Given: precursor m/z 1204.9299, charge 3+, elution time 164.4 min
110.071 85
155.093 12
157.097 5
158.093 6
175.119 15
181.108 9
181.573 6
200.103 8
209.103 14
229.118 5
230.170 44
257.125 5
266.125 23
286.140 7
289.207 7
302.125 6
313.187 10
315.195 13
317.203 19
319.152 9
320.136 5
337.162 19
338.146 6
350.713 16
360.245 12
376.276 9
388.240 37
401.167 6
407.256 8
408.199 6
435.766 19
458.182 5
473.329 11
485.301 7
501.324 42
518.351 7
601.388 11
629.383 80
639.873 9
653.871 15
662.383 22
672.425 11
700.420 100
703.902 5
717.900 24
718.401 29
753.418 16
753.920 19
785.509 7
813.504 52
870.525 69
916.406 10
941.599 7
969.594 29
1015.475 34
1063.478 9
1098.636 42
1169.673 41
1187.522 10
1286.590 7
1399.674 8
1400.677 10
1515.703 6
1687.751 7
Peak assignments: y1 175.119, y10 1063.478, b1 317.203, b2 388.240, b3 501.324, b4 629.383, b5 700.420, b6 813.504, b7 870.525, b8 969.594, b9 1098.636, b10 1169.673, b11++ 653.871, b12++ 717.900, b13++ 753.418, y1-NH3 158.093, a1 289.207, a2 360.245, a3 473.329, a4 601.388, a5 672.425, a6 785.509, a8 941.599, internal GV 157.097, internal AH-CO 181.108, internal QA 200.103, internal AH 209.103, internal VE 229.118, internal QQ 257.125, internal HQ 266.125, internal GVE 286.140, internal ALQ 313.187, internal EAH-H2O 320.136, internal AHQ 337.162, internal EAH 338.146, internal IGDD 401.167, internal AHQA 408.199, imm. H 110.071, whole tag 230.170, b12++ M+1 718.401, b13++ M+1 753.920
Top candidate: (tmt)-SALQAIGVEAHQAIM(ox)IGDDIVGDVGGAQQC(cam)GMR
Match probability: 0.90
Next best: n/a
Mods: a TMT 6/10/11-plex tag on the N-terminus, oxidation on M15 and carbamidomethylation on C30; Molecular formula: C147[13C]4H251N44[15N]O51S3; Theoretical neutral mass: 3611.7697 Da; Protein: Phospholysine phosphohistidine inorganic pyrophosphate phosphatase (Lhpp, Q9D7I5); Position in protein: 197-229; Protein's organism: Mus musculus; Neutral mass: 3611.768 Da; Order not fixed by the main ion series: I14-D23, V24-M32

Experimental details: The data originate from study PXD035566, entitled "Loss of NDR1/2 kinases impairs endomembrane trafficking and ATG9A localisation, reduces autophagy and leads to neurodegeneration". Material from Mus musculus was analysed. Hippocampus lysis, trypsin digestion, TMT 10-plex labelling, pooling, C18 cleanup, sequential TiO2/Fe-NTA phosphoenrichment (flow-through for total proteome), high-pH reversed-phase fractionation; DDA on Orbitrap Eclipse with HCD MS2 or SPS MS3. Conditions of this sample: strain: C57BL/6J background; material: hippocampus; time: postnatal day 20; extract: total proteome (phospho-enrichment flow-through), high-pH reversed-phase fraction; tmt mix: 5 control and 5 Ndr1/2 double knockout hippocampi; fraction: high-pH fraction 4. The protease used was trypsin. Instrument: Orbitrap Eclipse (fragmentation by HCD).